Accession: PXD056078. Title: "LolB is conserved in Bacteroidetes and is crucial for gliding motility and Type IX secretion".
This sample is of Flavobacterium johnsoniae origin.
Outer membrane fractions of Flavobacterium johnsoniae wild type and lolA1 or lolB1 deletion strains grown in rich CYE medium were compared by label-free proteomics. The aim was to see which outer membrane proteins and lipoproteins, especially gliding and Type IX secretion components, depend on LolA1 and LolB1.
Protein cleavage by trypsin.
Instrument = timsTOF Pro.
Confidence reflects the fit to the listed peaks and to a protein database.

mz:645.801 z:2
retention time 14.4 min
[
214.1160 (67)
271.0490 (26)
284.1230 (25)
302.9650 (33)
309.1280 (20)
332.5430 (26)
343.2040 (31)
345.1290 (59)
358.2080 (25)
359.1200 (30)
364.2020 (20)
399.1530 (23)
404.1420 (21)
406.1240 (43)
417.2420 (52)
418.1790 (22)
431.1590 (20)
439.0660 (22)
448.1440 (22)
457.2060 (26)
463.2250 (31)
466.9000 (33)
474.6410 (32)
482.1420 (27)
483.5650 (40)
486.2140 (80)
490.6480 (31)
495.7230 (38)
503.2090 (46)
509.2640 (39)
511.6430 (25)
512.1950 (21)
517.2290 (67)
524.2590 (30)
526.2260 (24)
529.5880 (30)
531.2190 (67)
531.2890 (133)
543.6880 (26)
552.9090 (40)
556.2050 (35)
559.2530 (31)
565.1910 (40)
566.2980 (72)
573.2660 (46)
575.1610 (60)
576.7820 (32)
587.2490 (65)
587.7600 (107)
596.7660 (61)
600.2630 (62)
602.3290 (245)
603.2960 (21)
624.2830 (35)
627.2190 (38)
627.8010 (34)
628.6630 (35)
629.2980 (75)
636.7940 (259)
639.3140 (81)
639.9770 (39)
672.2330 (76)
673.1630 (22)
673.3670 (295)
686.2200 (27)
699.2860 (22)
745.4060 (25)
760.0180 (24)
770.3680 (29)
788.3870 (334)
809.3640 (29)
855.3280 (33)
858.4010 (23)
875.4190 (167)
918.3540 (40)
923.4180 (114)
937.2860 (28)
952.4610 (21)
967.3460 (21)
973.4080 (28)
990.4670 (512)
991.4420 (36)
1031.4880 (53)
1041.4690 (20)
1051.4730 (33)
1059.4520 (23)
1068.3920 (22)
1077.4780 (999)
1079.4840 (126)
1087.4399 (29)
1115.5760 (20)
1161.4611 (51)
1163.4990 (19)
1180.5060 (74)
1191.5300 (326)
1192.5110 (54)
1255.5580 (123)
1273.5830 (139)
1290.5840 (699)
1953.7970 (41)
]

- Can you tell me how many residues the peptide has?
  Length: 12 residues.

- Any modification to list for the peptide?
  Yes, this peptide carries deamidation on N4.

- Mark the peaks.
  1077.4780 (y10), 1290.5840 (precursor), 990.4670 (y9), 788.3870 (y7), 1191.5300 (y11), 673.3670 (y6), 636.7940 (precursor-H2O 2+), 602.3290 (y5), 875.4190 (y8), 531.2890 (y4), 587.7600 (y11-NH3 2+), 214.1160 (b2), 587.2490 (y11-H2O 2+), 417.2420 (y3), 503.2090 (b5), 495.7230 (y9 2+), 770.3680 (y7-H2O), 973.4080 (y9-NH3), 284.1230 (b3-NH3), 1059.4520 (y10-H2O), 858.4010 (y8-NH3), 399.1530 (b4-NH3), 404.1420 (int NSN(+0.98)S)

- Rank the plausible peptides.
  VNSN(+0.98)SDAANLER
Assignment confidence: probable
Not ruled out: none

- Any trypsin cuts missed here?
  No, none.

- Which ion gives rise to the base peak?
  What appears at m/z 1077.4780 is y10, namely the last 10 residues (SNSDAANLER), charge 1+.